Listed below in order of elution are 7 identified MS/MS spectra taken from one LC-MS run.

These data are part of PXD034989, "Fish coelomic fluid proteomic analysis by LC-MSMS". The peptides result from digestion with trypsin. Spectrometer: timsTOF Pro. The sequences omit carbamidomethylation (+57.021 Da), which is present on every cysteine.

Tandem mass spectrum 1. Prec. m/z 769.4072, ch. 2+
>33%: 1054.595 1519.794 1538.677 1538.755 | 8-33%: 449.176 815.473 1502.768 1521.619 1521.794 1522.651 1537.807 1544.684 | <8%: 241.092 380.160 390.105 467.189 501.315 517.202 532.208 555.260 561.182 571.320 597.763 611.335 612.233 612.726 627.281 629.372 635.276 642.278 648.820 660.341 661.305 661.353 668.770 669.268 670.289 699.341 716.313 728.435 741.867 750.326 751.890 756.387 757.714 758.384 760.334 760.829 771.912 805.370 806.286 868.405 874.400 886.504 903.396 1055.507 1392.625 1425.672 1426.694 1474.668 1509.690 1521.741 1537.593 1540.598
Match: QPNGSPAASVQVNLR (0.99)
Formula: C64H108N22O22
Bonds covered: 7 of 14
Fragment assignments:
501.315: y4
629.372: y5
728.435: y6
815.473: y7
886.504: y8
1054.595: y10
571.320: y11 2+
380.160: b4-NH3
467.189: b5-NH3
635.276: b7-NH3
1537.807: p

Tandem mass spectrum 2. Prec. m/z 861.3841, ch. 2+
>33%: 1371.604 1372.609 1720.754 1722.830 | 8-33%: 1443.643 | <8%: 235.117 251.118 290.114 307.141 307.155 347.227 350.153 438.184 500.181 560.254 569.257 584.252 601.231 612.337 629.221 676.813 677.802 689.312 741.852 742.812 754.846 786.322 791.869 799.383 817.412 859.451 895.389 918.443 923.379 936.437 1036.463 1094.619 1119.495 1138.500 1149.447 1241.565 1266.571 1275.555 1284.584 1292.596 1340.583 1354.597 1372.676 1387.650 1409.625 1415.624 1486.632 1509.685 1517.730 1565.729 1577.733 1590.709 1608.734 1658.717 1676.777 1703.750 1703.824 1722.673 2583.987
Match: MFAPHSDHITFMCK (0.99)
Formula: C76H112N20O20S3
Bonds covered: 11 of 13
Fragment assignments:
307.141: y2
438.184: y3
799.383: y6
936.437: y7
1138.500: y9
1275.555: y10
1372.609: y11
1443.643: y12
1590.709: y13
350.153: b3
786.322: b7
923.379: b8
1036.463: b9
569.257: b10 2+
1284.584: b11
1415.624: b12
290.114: y2-NH3
918.443: y7-H2O
1354.597: y11-H2O
677.802: y11-H2O 2+
1119.495: b10-H2O
560.254: b10-H2O 2+
1266.571: b11-H2O
251.118: a2
895.389: a8

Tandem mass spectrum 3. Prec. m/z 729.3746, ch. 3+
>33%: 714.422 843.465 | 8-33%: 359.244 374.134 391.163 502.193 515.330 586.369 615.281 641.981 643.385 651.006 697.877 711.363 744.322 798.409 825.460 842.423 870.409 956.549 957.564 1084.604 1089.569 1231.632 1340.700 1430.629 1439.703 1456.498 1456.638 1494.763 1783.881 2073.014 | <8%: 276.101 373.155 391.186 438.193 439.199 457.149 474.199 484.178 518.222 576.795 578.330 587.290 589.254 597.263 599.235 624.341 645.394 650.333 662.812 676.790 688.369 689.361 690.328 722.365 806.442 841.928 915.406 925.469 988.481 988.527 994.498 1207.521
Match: LSTTTSTLEYTAVKEDIDAK (0.90)
Formula: C94H156N22O37
Bonds covered: 8 of 19
Fragment assignments:
690.328: y6
988.527: y9
1089.569: y10
1494.763: y13
798.409: y14 2+
841.928: y15 2+
1783.881: y16
2073.014: y19
842.423: y15 2+ iso1

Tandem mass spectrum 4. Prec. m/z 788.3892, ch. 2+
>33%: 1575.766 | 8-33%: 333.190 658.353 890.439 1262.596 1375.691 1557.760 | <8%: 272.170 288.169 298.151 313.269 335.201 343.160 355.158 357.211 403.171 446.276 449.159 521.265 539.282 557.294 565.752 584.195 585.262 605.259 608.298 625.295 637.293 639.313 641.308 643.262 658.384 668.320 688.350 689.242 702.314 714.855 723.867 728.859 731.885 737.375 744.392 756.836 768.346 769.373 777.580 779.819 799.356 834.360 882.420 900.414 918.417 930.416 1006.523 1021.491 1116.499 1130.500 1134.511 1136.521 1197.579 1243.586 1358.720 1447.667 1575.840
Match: EALKDETMPDIWK (0.99)
Formula: C70H110N16O23S
Bonds covered: 9 of 12
Fragment assignments:
333.190: y2
446.276: y3
658.353: y5
890.439: y7
1134.511: y9
1262.596: y10
1375.691: y11
688.350: y11 2+
723.867: y12 2+
557.294: b5
918.417: b8
1130.500: b10
565.752: b10 2+
1243.586: b11
1116.499: y9-H2O
714.855: y12-H2O 2+
539.282: b5-H2O
668.320: b6-H2O
769.373: b7-H2O
900.414: b8-H2O
1575.766: p
357.211: internal LKD

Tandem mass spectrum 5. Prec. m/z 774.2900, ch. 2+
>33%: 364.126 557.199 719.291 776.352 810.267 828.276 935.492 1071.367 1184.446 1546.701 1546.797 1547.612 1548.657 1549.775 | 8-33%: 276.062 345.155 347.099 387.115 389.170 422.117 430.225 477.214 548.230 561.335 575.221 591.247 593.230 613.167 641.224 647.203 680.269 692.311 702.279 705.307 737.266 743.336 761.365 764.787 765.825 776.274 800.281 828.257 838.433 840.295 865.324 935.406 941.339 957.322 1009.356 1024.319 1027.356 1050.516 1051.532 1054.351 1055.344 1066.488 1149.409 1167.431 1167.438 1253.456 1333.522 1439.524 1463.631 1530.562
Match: GWTCCYENLCNA (0.90)
Formula: C63H90N18O22S3
Bonds covered: 5 of 11
Fragment assignments:
364.126: y3
477.214: y4
591.247: y5
345.155: b3
828.276: b6
957.322: b7
1071.367: b8
1184.446: b9
347.099: y3-NH3
702.279: y6-H2O
647.203: b5-H2O
810.267: b6-H2O
1054.351: b8-NH3
1167.431: b9-NH3
800.281: a6
422.117: internal TCC

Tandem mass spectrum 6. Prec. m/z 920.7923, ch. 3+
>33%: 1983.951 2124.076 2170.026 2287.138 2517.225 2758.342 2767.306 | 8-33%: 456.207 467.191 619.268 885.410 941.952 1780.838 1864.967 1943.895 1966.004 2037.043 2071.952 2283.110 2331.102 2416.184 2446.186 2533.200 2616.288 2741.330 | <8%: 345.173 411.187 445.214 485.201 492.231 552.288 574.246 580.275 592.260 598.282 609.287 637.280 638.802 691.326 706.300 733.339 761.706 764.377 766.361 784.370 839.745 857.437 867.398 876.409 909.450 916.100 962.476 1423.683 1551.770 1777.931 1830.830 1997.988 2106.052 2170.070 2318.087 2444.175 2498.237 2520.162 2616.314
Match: GSVTEYSATSILQISADKWNHPNNK (0.99)
Formula: C120H186N34O41
Bonds covered: 10 of 24
Fragment assignments:
1551.770: y13
1777.931: y15
1864.967: y16
1966.004: y17
2037.043: y18
2124.076: y19
2287.138: y20
2416.184: y21
2517.225: y22
839.745: y22 3+
2616.314: y23
345.173: b4
637.280: b6
2106.052: y19-H2O
456.207: b5-H2O
619.268: b6-H2O
706.300: b7-H2O
609.287: a6

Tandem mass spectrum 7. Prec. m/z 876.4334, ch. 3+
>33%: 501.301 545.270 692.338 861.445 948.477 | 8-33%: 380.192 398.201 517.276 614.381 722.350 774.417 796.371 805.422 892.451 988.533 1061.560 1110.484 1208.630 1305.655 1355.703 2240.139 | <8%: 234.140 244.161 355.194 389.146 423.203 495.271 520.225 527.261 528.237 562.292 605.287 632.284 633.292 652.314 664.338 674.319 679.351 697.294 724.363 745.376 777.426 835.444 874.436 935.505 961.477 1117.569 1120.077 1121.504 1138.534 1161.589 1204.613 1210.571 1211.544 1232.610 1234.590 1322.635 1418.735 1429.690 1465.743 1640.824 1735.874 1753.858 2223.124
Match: CDIPPNVENAVITSEPEELYLPK (0.90)
Formula: C116H183N27O40S
Bonds covered: 9 of 22
Fragment assignments:
988.533: y8
1117.569: y9
1204.613: y10
1305.655: y11
1418.735: y12
1120.077: y20 2+
389.146: b3
697.294: b6
796.371: b7
1110.484: b10
1322.635: b12